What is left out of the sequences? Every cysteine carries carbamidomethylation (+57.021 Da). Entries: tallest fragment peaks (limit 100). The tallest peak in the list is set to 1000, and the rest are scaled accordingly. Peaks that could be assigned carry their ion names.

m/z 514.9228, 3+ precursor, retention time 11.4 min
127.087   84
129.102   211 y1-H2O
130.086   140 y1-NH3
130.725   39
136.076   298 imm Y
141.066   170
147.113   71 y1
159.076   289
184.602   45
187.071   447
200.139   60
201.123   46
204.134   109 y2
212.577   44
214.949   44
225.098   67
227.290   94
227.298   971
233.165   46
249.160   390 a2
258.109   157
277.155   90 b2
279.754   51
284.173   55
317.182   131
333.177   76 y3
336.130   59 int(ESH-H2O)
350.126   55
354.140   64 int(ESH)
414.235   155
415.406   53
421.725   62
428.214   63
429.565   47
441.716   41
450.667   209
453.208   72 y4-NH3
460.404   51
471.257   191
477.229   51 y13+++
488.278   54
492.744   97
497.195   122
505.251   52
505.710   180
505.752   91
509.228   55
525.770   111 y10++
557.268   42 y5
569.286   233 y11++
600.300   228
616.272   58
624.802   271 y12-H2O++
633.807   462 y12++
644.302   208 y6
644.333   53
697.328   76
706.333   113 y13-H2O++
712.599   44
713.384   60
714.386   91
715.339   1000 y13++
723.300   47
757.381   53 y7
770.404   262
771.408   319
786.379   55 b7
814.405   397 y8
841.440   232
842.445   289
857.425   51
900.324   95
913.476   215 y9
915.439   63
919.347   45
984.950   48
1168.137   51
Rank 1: IYESHVGISSHEGK 0.99
Modifications: none
Chemical formula: C67H103N19O23
Calculated monoisotopic mass: 1541.7474 Da
From protein: 1,4-alpha-glucan-branching enzyme (GBE1, Q04446)
Location: 199-212
Protein's organism: Homo sapiens
Measured neutral mass: 1541.747 Da
Order taken from the database: S10-H11

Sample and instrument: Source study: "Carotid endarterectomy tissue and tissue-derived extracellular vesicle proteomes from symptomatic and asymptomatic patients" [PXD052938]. The sample was taken from Homo sapiens. The protease used was trypsin. Measured on Orbitrap Exploris 480 (HCD).